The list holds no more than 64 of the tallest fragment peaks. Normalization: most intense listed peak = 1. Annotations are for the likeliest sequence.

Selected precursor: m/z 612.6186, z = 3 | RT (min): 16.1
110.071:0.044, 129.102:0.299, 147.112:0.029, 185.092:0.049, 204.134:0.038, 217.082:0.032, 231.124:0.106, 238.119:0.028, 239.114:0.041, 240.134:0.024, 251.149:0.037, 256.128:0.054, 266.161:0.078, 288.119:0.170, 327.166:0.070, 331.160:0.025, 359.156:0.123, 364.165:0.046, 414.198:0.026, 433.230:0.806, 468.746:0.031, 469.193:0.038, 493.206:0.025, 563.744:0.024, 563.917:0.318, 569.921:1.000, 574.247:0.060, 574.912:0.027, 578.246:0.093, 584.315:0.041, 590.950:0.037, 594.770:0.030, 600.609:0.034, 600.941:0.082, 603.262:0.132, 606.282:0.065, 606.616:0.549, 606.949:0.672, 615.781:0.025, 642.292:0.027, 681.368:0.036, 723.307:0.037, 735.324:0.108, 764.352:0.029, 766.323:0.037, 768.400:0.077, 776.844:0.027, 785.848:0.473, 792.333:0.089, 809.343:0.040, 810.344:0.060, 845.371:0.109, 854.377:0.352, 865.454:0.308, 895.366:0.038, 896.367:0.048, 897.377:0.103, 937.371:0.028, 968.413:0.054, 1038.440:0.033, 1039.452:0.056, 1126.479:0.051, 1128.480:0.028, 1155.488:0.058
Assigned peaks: 110.07 (H immonium) | 129.10 (y1-H2O+) | 147.11 (y1+) | 204.13 (y2+) | 266.16 (b2+) | 288.12 (int TGE) | 364.17 (y3+) | 493.21 (y4+) | 569.92 (y14+++) | 578.25 (y9++) | 606.62 (parent-H2O+++) | 606.95 (parent-NH3+++) | 615.78 (b10++) | 642.29 (y10++) | 681.37 (b6+) | 735.32 (y12++) | 766.32 (y6+) | 776.84 (y13-H2O++) | 785.85 (y13++) | 845.37 (b14++) | 854.38 (y14++) | 895.37 (y7+) | 1155.49 (y9+)
Rank 1: KHTGEKPYEC(+57.02)LEC(+57.02)GK
How sure: 99%
Calculated mass: 1834.8342 Da | Intensity explained: 56% | Cleavages seen: 12 of 14 | Observed mass: 1834.834 Da | Order not shown by the fragments: G4-E5, P7-Y8

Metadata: Recorded for this sample: run type: standard. Fragmentation = HCD. The peptides are synthetic standards.